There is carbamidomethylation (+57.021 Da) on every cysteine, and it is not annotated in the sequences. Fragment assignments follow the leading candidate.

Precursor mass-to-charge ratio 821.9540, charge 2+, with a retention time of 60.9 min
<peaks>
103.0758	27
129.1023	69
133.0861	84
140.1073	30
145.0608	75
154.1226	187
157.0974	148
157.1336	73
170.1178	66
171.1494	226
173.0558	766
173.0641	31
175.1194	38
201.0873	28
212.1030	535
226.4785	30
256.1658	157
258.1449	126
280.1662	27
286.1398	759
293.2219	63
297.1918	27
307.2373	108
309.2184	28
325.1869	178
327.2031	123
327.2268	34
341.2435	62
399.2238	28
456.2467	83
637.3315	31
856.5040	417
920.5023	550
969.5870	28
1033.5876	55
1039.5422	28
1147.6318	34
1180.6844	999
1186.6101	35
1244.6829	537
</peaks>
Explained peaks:
y10-CH4SO: 1180.6844
b1: 173.0558
b2: 286.1398
y7: 920.5023
y10: 1244.6829
internal-PN: 212.1030
y7-CH4SO: 856.5040
internal-IPN: 325.1869
a2: 258.1449
a1: 145.0608
y8: 1033.5876
y1: 175.1194
y9: 1147.6318
b3: 399.2238
y8-CH4SO: 969.5870
ID: [Carbamyl]-ELIPNIPFQM[Oxidation]LLR
How sure: 0.90
PTMs: carbamylation on the N-terminus and oxidation on M10
Error: +1.3 ppm
Matched intensity: 74%
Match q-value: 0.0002

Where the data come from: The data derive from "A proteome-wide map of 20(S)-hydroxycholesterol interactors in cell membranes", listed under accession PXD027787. organism=Mus musculus. Sample conditions: strain: NIH3T3; material: cell lysate; extract: biotinylated 20(S)-hydroxycholesterol probe pulldown. Proteins were digested with trypsin. Peptide fragmentation: HCD.